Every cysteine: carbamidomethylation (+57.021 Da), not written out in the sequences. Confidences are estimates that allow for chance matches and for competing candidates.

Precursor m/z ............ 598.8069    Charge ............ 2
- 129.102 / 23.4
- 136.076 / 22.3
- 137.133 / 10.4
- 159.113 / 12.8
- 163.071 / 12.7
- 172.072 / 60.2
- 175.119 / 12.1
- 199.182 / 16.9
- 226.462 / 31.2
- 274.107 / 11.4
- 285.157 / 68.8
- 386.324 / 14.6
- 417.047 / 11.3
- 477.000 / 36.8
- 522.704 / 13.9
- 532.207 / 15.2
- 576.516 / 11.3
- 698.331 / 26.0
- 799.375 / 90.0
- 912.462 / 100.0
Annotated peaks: 175.119 y1, 698.331 y5, 799.375 y6, 912.462 y7, 172.072 b2, 285.157 b3, 136.076 Y immonium
What it could be: {"NGLLTTVCYR": "confident, 99%"}
PTMs: only the fixed ones
Theoretical neutral mass: 1195.6019 Da
Explained intensity: 63%
Backbone bonds with an ion: 5 of 9
Measured neutral mass: 1195.599 Da
Residues whose order the peaks leave open: N1-G2, T6-Y9

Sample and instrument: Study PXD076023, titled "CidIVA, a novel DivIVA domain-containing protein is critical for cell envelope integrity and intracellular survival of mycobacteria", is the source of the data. Sample conditions: organism: Mycobacterium smegmatis; material: cell lysate immunoprecipitate; treatment: anti-FLAG pull-down; time: 12 h growth. The sample was digested using trypsin. Run on orbitrap, fragmented with HCD.